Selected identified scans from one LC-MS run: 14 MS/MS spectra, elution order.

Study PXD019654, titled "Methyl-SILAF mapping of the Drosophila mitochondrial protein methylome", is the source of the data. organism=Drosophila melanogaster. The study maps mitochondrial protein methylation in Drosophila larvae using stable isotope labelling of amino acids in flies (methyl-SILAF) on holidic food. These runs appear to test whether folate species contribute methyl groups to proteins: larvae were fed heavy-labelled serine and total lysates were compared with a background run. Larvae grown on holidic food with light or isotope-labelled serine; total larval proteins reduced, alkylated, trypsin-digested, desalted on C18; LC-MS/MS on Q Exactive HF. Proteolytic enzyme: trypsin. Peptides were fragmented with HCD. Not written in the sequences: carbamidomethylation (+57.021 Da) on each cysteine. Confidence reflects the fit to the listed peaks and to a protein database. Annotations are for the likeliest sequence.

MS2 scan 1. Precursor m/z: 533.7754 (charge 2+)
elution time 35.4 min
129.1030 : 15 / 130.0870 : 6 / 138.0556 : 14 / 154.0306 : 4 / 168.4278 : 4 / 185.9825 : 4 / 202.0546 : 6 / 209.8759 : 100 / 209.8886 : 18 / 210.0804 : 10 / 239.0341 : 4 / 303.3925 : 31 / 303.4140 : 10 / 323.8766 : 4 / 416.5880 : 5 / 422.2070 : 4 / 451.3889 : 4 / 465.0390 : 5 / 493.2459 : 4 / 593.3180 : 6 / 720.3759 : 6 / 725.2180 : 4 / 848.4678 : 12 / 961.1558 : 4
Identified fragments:
mz,ion
422.21,y_4
493.25,y_5
720.38,y_7
848.47,y_8
129.10,y_1-H2O
130.09,y_1-NH3
Candidate: AM[Oxidation]KQVAGSMK (90%)
From protein: ATP synthase subunit alpha, mitochondrial (blw, P35381)
Measured neutral mass: 1065.536 Da

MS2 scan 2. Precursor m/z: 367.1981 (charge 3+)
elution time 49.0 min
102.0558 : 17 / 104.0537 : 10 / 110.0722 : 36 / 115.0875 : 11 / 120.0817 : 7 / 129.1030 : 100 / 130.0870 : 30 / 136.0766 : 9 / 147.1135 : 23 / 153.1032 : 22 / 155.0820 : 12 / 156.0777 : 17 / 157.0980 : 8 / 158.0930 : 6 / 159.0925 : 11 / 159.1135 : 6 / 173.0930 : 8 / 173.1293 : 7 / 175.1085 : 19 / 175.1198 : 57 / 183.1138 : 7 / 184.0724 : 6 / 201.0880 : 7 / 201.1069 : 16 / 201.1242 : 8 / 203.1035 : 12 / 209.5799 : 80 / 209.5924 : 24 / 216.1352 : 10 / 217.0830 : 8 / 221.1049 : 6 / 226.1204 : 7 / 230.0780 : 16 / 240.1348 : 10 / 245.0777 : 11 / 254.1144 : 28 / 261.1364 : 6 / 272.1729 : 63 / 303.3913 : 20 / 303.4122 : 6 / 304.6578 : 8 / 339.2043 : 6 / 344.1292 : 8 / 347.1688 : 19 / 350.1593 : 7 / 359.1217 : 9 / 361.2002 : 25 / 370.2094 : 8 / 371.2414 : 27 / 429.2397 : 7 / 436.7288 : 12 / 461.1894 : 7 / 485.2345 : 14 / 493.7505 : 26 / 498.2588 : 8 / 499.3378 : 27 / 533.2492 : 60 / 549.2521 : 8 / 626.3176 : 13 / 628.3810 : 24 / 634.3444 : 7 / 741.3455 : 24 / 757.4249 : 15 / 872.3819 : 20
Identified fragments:
mz,ion
175.12,y_1
272.17,y_2
371.24,y_3
499.34,y_4
628.38,y_5
757.42,y_6
436.73,y_7^2
493.75,y_8^2
158.09,y_1-NH3
370.21,y_6-H2O^2
485.23,y_8-NH3^2
359.12,int(NDE)
102.06,E immonium
Candidate: LNDEEKVPR (99%)
From protein: Hemolectin (Hml, Q9U5D0)
Measured neutral mass: 1098.572 Da

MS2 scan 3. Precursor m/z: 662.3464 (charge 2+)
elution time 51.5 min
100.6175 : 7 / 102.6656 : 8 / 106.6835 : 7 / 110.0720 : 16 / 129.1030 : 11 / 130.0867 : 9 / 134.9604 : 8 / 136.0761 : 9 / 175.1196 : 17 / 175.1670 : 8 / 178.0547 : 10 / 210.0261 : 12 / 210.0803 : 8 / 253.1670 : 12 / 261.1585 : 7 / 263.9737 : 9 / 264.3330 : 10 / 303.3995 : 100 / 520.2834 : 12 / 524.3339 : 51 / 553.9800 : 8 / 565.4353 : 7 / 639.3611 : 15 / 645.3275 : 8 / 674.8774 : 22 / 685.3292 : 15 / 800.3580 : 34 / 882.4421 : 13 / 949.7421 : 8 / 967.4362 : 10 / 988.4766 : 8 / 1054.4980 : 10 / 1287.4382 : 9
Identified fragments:
mz,ion
175.12,y_1
524.33,y_4
639.36,y_5
882.44,y_8
1054.50,y_10
685.33,b_7
800.36,b_8
253.17,b_2-NH3
110.07,H immonium
Candidate: LRGDGADDHVLR (90%)
From protein: Tubulin-specific chaperone A (Tbca, Q9V9U7)
Measured neutral mass: 1322.678 Da

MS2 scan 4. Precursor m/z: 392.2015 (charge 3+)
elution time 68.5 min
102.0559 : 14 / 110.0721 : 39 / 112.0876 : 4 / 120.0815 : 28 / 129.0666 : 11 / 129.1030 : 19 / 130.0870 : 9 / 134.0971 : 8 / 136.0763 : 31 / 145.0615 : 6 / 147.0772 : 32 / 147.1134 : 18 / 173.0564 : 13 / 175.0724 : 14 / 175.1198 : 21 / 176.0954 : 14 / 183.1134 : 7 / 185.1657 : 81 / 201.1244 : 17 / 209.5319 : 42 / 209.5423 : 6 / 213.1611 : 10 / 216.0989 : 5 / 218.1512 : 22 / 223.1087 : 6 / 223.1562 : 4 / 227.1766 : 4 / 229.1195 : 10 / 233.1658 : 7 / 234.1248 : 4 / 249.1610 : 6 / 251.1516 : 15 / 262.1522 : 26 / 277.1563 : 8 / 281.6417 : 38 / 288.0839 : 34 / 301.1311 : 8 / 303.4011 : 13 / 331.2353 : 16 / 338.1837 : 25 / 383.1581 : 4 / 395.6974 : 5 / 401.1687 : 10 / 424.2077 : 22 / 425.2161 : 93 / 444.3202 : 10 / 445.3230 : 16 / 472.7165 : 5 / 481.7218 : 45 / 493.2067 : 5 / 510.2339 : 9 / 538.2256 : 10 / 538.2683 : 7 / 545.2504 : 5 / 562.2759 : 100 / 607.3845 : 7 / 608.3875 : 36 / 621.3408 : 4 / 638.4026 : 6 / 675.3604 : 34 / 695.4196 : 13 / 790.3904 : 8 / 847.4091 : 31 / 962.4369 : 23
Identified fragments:
mz,ion
175.12,y_1
262.15,y_2
425.22,y_3
562.28,y_4
281.64,y_4^2
675.36,y_5
338.18,y_5^2
790.39,y_6
395.70,y_6^2
847.41,y_7
424.21,y_7^2
962.44,y_8
481.72,y_8^2
538.27,y_9^2
213.16,b_2
545.25,y_4-NH3
472.72,y_8-H2O^2
185.17,a_2
145.06,int(DG-CO)
173.06,int(DG)
201.12,int(LD-CO)
223.16,int(LH-CO)
229.12,int(LD)
251.15,int(LH)
288.08,int(DGD)
301.13,int(HY)
401.17,int(LDGD)
110.07,H immonium
112.09,R-NH3 immonium
136.08,Y immonium
Candidate: VLDGDLHYSR (99%)
Measured neutral mass: 1173.583 Da

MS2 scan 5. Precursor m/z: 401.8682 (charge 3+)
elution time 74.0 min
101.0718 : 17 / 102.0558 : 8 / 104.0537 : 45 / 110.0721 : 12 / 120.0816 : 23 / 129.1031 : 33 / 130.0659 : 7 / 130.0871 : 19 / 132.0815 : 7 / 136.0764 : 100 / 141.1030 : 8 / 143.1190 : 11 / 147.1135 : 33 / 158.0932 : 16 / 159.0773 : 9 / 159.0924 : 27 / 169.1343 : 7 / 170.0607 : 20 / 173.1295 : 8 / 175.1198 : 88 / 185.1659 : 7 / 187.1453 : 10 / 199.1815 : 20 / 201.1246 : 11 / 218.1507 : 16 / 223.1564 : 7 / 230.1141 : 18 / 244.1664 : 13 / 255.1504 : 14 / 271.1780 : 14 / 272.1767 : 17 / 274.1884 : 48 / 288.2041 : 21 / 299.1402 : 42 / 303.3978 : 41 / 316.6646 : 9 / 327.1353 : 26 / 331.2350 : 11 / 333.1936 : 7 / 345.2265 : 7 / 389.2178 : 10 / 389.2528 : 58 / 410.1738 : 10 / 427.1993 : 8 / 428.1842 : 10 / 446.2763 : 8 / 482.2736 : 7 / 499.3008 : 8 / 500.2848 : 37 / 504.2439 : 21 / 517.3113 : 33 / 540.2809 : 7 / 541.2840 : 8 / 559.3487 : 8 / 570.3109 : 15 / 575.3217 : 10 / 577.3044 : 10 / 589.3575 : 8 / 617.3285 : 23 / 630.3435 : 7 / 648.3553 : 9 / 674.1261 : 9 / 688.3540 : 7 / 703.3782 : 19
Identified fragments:
mz,ion
175.12,y_1
288.20,y_2
389.25,y_3
517.31,y_4
648.36,y_5
327.14,b_2
428.18,b_3
158.09,y_1-NH3
271.18,y_2-NH3
499.30,y_4-H2O
500.28,y_4-NH3
630.34,y_5-H2O
410.17,b_3-H2O
299.14,a_2
230.11,int(TQ)
101.07,Q immonium
104.05,M immonium
136.08,Y immonium
Candidate: YYTQMQTIR (99%)
Measured neutral mass: 1202.583 Da

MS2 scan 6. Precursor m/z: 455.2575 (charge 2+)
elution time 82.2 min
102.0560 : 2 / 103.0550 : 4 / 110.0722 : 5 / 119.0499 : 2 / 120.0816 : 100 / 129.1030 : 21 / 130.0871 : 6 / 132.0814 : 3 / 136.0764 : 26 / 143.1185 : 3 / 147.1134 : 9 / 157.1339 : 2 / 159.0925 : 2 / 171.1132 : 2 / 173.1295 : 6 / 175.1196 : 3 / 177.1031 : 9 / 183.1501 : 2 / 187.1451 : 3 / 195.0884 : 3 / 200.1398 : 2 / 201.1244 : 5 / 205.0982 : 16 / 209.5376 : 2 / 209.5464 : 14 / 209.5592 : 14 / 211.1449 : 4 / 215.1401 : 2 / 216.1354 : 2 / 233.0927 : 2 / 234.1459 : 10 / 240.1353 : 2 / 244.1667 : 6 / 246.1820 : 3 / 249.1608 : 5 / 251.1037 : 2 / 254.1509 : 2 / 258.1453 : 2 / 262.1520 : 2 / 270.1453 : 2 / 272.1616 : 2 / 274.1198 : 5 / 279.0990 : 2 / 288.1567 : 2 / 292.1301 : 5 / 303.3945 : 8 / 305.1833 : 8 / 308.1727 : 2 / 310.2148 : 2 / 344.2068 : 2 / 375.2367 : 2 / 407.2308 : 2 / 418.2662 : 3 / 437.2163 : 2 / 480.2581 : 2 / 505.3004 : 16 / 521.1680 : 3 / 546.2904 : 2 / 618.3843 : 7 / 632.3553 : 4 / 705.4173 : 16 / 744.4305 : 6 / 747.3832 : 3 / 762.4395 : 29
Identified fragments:
mz,ion
147.11,y_1
234.15,y_2
305.18,y_3
418.27,y_4
505.30,y_5
618.38,y_6
705.42,y_7
762.44,y_8
205.10,b_2
292.13,b_3
129.10,y_1-H2O
130.09,y_1-NH3
216.14,y_2-H2O
288.16,y_3-NH3
201.12,y_4-NH3^2
344.21,y_7-H2O^2
744.43,y_8-H2O
274.12,b_3-H2O
177.10,a_2
240.14,int(GSL-H2O)
254.15,int(SLA-H2O)
258.15,int(GSL)
272.16,int(SLA)
120.08,F immonium
Candidate: FGSLSLASK (99%)
From protein: DEAD box protein 21E2 (Dbp21E2, Q9VPT3)
Measured neutral mass: 908.500 Da

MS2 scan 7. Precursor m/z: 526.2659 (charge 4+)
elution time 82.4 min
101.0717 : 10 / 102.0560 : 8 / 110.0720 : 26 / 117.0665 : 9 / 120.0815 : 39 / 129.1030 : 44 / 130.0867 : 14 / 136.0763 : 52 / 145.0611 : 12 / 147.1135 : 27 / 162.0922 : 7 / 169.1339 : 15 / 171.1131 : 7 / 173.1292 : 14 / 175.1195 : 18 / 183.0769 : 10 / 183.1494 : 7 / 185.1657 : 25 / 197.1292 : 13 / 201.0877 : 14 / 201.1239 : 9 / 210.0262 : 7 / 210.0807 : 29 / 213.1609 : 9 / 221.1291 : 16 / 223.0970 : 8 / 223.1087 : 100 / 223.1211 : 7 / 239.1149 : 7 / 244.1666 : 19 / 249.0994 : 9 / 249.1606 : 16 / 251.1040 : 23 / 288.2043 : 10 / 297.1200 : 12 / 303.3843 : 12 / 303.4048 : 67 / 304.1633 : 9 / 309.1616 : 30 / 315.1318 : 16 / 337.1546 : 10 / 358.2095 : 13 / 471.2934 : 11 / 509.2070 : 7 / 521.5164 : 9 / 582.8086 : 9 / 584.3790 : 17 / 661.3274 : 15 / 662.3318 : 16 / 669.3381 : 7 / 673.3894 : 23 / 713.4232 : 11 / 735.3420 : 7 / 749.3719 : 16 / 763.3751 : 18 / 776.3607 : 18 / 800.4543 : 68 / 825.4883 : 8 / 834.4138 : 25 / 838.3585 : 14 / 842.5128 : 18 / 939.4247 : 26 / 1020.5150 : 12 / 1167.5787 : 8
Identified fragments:
mz,ion
147.11,y_1
662.33,y_5
763.38,y_6
1020.52,y_9
1167.58,y_10
145.06,b_2
735.34,b_7
834.41,b_8
129.10,y_1-H2O
130.09,y_1-NH3
661.33,b_13-H2O^2
117.07,a_2
101.07,Q immonium
102.06,E immonium
110.07,H immonium
120.08,F immonium
136.08,Y immonium
Candidate: GSQEHPVVTFSVATHTNYK (90%)
From protein: Single-stranded DNA-binding protein, mitochondrial (mtSSB, P54622)
Measured neutral mass: 2101.034 Da

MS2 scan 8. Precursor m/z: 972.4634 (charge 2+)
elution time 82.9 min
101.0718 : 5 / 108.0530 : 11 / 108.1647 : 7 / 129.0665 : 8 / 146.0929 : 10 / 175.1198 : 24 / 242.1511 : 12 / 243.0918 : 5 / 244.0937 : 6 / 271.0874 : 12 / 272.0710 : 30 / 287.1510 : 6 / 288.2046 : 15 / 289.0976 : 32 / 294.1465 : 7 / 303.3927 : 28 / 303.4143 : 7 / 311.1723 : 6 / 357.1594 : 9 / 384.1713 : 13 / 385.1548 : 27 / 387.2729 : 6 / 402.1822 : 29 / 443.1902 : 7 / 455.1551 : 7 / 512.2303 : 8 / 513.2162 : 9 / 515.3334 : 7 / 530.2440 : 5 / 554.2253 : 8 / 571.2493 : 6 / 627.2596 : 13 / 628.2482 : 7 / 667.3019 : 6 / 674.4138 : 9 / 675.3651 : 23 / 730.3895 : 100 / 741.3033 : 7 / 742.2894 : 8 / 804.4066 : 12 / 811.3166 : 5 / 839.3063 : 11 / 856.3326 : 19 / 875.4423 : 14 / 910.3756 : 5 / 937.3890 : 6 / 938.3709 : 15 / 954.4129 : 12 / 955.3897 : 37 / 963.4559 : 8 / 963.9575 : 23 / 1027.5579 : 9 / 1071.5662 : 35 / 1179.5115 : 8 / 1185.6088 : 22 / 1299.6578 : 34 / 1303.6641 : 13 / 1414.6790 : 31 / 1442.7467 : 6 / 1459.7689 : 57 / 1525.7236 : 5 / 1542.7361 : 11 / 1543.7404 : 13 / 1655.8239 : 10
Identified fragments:
mz,ion
175.12,y_1
288.20,y_2
387.27,y_3
515.33,y_4
675.37,y_5
804.41,y_6
875.44,y_7
1071.57,y_9
1185.61,y_10
1299.66,y_11
1414.68,y_12
1542.74,y_13
1655.82,y_14
289.10,b_2
402.18,b_3
530.24,b_4
1525.72,y_13-NH3
271.09,b_2-H2O
272.07,b_2-NH3
384.17,b_3-H2O
385.15,b_3-NH3
512.23,b_4-H2O
513.22,b_4-NH3
627.26,b_5-H2O
628.25,b_5-NH3
741.30,b_6-H2O
742.29,b_6-NH3
856.33,b_7-NH3
954.41,b_8-H2O
955.39,b_8-NH3
101.07,a_1
963.46,p-H2O^2
242.15,int(LQ)
244.09,int(QD)
311.17,int(NVP)
443.19,int(DNNV)
1543.74,y_13+i
Candidate: QCLQDNNVPAECQVLR (99%)
From protein: Cytochrome c oxidase assembly factor 5 (Dmel\CG13018, Q4V429)
Measured neutral mass: 1942.912 Da

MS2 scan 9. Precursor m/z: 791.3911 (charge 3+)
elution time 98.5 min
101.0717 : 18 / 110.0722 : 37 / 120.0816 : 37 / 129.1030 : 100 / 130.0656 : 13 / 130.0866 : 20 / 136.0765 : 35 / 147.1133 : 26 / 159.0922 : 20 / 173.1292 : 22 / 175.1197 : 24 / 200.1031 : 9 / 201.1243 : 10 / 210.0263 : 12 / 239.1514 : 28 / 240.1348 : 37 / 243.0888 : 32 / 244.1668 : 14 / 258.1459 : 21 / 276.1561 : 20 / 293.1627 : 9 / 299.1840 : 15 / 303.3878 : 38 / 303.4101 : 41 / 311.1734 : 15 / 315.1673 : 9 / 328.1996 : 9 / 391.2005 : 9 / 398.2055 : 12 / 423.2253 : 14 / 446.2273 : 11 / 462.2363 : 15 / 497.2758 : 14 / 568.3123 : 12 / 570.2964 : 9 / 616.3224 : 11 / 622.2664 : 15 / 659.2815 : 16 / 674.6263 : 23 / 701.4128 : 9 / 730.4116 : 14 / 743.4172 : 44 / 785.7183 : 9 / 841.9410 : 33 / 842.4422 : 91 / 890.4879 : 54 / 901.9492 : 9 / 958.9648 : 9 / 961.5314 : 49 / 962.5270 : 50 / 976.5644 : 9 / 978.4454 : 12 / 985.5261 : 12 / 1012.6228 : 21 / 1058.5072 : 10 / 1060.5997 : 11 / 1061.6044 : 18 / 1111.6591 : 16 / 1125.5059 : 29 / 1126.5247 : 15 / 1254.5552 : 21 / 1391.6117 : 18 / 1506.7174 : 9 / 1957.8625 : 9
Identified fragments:
mz,ion
147.11,y_1
276.16,y_2
462.24,y_3
622.27,y_4
978.45,y_7
1125.51,y_8
1254.56,y_9
1391.61,y_10
958.96,y_15^2
1058.51,y_17^2
328.20,b_3
129.10,y_1-H2O
130.09,y_1-NH3
258.15,y_2-H2O
130.07,y_2-NH3^2
239.15,b_2-H2O
240.13,b_2-NH3
311.17,b_3-NH3
101.07,a_1
785.72,p-NH3^3
110.07,H immonium
120.08,F immonium
159.09,W immonium
Candidate: QKAQVNAQIHEFNEICWEK (99%)
From protein: Mitochondrial import inner membrane translocase subunit Tim8 (Tim8, Q9Y1A3)
Measured neutral mass: 2371.151 Da

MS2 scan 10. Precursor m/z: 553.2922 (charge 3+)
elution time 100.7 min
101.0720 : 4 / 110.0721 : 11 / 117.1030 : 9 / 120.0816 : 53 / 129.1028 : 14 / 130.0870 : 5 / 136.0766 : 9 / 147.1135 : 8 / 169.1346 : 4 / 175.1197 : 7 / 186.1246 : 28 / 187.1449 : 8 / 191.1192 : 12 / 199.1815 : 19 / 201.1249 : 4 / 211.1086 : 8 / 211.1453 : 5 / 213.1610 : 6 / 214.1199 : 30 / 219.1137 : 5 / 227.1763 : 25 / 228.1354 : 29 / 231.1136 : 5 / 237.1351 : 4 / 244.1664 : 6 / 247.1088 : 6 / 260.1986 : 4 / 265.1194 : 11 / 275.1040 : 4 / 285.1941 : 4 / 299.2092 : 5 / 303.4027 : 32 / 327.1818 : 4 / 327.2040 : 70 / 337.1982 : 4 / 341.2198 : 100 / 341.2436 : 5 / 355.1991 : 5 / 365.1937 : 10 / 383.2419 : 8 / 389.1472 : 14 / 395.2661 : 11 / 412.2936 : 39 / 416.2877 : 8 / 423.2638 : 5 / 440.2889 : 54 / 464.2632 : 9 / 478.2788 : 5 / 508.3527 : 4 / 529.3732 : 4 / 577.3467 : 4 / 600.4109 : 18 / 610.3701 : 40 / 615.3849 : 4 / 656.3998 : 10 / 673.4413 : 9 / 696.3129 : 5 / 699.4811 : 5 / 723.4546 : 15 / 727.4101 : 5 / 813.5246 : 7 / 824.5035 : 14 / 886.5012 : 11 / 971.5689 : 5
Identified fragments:
mz,ion
147.11,y_1
383.24,y_3
610.37,y_6
723.45,y_7
824.50,y_8
971.57,y_9
228.14,b_2
129.10,y_1-H2O
130.09,y_1-NH3
211.11,b_2-NH3
341.22,int(IGGL)
365.19,int(GGLH)
101.07,Q immonium
110.07,H immonium
120.08,F immonium
Candidate: VQQDDTFTIGGLHVK (99%)
Measured neutral mass: 1656.855 Da

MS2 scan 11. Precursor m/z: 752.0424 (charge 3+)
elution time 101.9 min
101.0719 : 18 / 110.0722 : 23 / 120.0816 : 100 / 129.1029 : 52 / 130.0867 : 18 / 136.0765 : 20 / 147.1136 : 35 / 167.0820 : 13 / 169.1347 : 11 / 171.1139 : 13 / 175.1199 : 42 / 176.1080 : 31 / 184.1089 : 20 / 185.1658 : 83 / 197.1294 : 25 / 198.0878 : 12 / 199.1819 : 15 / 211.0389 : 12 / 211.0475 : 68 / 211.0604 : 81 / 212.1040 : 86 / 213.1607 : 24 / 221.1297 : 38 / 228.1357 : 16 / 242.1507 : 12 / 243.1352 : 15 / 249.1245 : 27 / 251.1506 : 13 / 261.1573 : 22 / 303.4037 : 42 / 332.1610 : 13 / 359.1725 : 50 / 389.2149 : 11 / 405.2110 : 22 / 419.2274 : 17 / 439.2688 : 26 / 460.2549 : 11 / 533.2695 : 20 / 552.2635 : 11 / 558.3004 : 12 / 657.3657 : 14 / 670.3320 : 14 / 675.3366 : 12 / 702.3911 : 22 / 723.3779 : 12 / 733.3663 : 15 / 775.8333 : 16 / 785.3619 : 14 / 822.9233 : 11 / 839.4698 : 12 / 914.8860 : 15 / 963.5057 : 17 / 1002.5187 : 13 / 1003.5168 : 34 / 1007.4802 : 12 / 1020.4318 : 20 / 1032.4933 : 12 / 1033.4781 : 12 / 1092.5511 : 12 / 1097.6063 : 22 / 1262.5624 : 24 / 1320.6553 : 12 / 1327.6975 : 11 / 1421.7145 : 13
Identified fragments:
mz,ion
147.11,y_1
389.21,y_4
460.25,y_5
702.39,y_7
963.51,y_9
1092.55,y_10
1320.66,y_12
1421.71,y_13
1003.52,y_18^2
249.12,b_2
129.10,y_1-H2O
130.09,y_1-NH3
822.92,y_15-H2O^2
332.16,b_3-H2O
221.13,a_2
101.07,Q immonium
120.08,F immonium
Candidate: FTTNQQLTDLENFNKANGAK (90%)
From protein: Aminopeptidase (Dmel\CG31198, Q8IN25)
Measured neutral mass: 2253.105 Da

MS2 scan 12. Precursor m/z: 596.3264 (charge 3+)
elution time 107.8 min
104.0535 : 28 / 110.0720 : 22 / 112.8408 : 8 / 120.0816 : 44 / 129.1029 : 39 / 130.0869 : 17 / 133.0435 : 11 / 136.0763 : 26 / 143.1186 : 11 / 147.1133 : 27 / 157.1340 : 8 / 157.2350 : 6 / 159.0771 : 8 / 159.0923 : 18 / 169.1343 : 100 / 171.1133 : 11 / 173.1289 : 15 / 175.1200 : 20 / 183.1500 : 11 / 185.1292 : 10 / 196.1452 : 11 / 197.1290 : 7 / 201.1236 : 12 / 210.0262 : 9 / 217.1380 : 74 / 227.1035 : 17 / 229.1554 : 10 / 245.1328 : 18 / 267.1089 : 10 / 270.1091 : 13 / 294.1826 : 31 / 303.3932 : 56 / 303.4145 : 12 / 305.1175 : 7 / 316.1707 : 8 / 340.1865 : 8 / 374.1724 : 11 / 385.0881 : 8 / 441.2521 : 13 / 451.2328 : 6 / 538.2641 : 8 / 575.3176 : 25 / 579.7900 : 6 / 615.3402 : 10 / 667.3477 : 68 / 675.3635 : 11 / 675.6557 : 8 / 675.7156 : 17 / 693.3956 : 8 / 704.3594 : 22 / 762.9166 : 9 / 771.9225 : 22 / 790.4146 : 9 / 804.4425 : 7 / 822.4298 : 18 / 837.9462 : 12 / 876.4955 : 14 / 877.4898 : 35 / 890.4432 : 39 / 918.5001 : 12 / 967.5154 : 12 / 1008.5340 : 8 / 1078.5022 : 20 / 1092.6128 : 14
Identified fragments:
mz,ion
147.11,y_1
294.18,y_2
441.25,y_3
667.35,y_5
877.49,y_7
1092.61,y_9
615.34,y_10^2
771.92,y_13^2
245.13,b_2
316.17,b_3
129.10,y_1-H2O
130.09,y_1-NH3
762.92,y_13-H2O^2
217.14,a_2
340.19,int(IPE)
374.17,int(PEF)
451.23,int(ALEH)
104.05,M immonium
110.07,H immonium
120.08,F immonium
Candidate: LMALEHSKPIPEFFK (99%)
From protein: Carnitine O-Acetyl-Transferase, isoform A (CRAT, Q9VI16)
Measured neutral mass: 1785.957 Da

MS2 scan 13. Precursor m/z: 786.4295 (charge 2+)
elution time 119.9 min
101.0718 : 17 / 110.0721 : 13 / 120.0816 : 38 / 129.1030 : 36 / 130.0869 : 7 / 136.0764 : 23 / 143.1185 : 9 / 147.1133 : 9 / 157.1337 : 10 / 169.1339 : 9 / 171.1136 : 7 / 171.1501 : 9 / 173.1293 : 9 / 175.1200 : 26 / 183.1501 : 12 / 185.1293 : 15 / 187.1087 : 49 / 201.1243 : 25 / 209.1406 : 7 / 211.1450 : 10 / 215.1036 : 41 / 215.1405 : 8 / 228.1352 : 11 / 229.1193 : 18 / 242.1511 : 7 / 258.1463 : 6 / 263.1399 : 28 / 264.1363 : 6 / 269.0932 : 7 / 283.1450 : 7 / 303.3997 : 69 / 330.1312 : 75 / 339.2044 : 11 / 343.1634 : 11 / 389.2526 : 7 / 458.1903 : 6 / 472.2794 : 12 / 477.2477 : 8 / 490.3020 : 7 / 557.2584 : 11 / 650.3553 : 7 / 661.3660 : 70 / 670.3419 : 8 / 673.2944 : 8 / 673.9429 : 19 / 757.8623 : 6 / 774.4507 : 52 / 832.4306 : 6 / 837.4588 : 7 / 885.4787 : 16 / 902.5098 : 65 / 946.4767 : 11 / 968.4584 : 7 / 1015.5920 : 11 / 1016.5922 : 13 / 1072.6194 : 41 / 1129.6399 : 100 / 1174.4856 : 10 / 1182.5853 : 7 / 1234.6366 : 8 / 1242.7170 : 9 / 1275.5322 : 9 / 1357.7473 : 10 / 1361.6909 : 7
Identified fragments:
mz,ion
175.12,y_1
389.25,y_3
490.30,y_4
661.37,y_6
774.45,y_7
902.51,y_8
1015.59,y_9
1072.62,y_10
1129.64,y_11
1242.72,y_12
1357.75,y_13
215.10,b_2
330.13,b_3
557.26,b_6
670.34,b_7
885.48,y_8-NH3
187.11,a_2
143.12,int(LG-CO)
171.11,int(LG)
201.12,int(DL-CO)
215.14,int(TL)
228.14,int(LGG)
229.12,int(DL)
242.15,int(LQ)
343.16,int(DLGG)
101.07,Q immonium
1016.59,y_9+i
Candidate: DVDLGGLQLGNTLTR (99%)
Measured neutral mass: 1570.844 Da

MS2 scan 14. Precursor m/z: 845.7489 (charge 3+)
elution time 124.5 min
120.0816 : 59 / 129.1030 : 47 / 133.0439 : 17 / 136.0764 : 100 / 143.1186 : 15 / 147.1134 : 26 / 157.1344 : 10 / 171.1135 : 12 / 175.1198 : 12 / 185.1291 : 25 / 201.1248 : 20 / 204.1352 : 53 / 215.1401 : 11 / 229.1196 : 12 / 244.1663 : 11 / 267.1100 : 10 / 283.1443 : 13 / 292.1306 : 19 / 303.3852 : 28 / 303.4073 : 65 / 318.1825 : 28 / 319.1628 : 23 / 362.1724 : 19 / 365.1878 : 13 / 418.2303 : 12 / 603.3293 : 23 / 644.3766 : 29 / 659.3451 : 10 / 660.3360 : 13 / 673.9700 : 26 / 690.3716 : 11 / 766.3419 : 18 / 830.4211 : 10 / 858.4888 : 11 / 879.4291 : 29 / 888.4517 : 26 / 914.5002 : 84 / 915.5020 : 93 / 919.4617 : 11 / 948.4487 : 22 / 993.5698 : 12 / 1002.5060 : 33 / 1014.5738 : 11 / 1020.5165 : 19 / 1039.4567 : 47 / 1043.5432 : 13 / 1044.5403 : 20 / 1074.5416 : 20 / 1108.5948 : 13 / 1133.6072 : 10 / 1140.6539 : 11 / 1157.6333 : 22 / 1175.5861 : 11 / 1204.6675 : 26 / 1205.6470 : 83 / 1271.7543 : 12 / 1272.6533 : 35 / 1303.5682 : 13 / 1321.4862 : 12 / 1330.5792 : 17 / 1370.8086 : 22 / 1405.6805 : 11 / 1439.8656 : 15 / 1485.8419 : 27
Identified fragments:
mz,ion
147.11,y_1
365.19,y_3
1303.57,y_11
919.46,b_10
1020.52,b_11
1133.61,b_12
129.10,y_1-H2O
1175.59,y_22-NH3^2
830.42,b_9-H2O
1002.51,b_11-H2O
133.04,C(cam) immonium
136.08,Y immonium
Candidate: [Gln->pyro-Glu]-QGTLHGGLTATIVDNCTTYALMSK (90%)
From protein: CG16985 protein (BcDNA:RE30174, Q9VZZ6)
Measured neutral mass: 2534.225 Da